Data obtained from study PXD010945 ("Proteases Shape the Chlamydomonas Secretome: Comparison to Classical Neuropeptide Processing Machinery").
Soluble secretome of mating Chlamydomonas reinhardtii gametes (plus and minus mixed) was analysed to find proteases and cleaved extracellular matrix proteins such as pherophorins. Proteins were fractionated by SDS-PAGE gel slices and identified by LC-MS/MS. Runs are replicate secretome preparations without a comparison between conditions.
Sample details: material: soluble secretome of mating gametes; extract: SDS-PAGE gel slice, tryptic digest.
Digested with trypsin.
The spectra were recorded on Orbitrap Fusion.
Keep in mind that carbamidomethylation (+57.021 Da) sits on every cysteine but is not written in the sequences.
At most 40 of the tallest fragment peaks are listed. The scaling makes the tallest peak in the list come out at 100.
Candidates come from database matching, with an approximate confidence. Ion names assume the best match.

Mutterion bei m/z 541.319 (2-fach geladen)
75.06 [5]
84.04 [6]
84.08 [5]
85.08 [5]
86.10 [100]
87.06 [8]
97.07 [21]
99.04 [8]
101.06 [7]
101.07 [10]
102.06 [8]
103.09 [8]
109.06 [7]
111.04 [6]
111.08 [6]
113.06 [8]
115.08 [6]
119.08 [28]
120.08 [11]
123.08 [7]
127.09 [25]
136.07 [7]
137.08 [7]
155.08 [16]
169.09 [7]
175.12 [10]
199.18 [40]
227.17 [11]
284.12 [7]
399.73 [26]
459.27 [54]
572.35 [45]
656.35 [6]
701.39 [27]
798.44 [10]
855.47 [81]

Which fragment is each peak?
Imm-E-H2O 84.04
Imm-L/I 86.10
Imm-E 102.06
int GP-CO 127.09
int GP 155.08
y1+ 175.12
a2+ 199.18
b2+ 227.17
int GPE 284.12
y8++ 399.73
y5+ 459.27
y6+ 572.35
y7+ 701.39
y8+ 798.44
y9+ 855.47

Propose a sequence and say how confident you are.
LLGPELGGAVR
Match probability: 99%

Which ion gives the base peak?
Ion Imm-L/I is the peak at m/z 86.10: the immonium ion of leucine or isoleucine.